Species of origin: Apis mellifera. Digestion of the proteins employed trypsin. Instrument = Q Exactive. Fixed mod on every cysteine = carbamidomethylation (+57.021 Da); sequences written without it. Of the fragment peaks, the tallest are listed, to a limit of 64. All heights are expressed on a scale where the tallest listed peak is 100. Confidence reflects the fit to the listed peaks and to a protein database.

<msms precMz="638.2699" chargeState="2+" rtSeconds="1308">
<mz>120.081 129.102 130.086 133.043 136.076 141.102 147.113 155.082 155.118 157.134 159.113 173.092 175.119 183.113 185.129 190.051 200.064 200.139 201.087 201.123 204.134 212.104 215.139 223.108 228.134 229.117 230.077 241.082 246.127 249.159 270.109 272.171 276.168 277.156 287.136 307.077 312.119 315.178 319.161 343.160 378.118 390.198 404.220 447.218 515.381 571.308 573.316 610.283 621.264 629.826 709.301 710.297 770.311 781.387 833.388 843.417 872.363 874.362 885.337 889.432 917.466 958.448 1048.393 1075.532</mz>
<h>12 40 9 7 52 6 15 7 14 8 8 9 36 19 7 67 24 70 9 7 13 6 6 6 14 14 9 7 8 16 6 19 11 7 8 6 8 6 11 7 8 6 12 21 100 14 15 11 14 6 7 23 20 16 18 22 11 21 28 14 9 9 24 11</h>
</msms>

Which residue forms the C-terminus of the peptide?
Lysine (K).

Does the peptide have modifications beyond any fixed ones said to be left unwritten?
Modifications to report: none.

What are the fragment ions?
147.113 is y1 +K; 204.134 is y2 +G; 319.161 is y3 +D; 390.198 is y4 +A; 447.218 is y5 +G; 610.283 is y6 +Y; 770.311 is y7 +C; 885.337 is y8 +D; 1048.393 is y9 +Y; 228.134 is b2 +NL; 129.102 is y1-H2O; 130.086 is y1-NH3; 200.139 is a2; 133.043 is Imm-C(cam); 136.076 is Imm-Y

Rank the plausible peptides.
NLYDCYGADGK - 0.99

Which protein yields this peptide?
Ubiquitin-like protein ATG12 (LOC113219359, A0A7M7SS63), residues 126 to 136.

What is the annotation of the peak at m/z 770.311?
mz=770.311; ion=y7; description=the last 7 residues (CYGADGK), charge 1+